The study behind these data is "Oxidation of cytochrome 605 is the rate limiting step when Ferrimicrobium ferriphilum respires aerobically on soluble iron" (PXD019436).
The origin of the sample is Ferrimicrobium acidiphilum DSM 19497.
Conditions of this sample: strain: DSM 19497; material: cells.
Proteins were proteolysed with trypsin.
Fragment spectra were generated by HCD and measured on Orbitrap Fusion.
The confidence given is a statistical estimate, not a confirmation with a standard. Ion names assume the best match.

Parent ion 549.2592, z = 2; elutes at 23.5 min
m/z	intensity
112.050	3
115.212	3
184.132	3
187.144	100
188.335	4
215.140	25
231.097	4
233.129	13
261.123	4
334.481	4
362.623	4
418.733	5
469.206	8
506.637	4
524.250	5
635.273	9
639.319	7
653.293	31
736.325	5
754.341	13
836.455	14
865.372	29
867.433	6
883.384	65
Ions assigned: y(2) 231.097 | y(4) 469.206 | y(6) 639.319 | y(7) 754.341 | y(8) 883.384 | b(2) 215.140 | b(8) 867.433 | y(7)-H2O 736.325 | y(8)-H2O 865.372 | a(2) 187.144
Candidate: TIEDGIHTPD - almost certain, 99%
Formula: C46H72N12O19
Calculated mass: 1096.5037 Da
Precursor error: +0.2 ppm
Precursor neutral mass: 1096.504 Da
Peptide ends: one end was not made by the enzyme